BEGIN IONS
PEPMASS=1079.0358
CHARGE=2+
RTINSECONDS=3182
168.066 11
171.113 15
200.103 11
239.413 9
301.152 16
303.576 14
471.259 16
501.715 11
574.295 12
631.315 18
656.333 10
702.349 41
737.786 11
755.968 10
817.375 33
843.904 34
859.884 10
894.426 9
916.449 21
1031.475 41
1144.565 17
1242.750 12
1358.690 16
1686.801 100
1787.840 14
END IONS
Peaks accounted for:
574.295	y5
631.315	y6
702.349	y7
817.375	y8
916.449	y9
1031.475	y10
1144.565	y11
1358.690	y13
1686.801	y16
843.904	y16(2+)
1787.840	y17
894.426	y17(2+)
171.113	b2
471.259	b5
200.103	AQ internal
301.152	AQT internal
Putative peptide: AVAQTPGC(+71.04)TLLDVDAGPSTNR (99%)
Formula: C89H149N27O33S
Calculated mass: 2156.0532 Da
Precursor error: +1.8 ppm
Share of listed intensity explained: 81%
Source protein: Formimidoyltransferase-cyclodeaminase (FTCD, F1MNA6)
Measured neutral mass: 2156.057 Da
Residues whose order the peaks leave open: A1-V2, A3-Q4, P6-C8, T9-L10, P17-R21

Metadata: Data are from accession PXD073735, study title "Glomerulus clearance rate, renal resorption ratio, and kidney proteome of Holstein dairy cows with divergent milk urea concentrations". Sample source (organism): Bos taurus. The sample: strain: German Holstein; material: kidney cortex and medulla; medium: total mixed ration, 15% crude protein. Digestion of the proteins employed trypsin. The spectra were recorded on Q Exactive HF.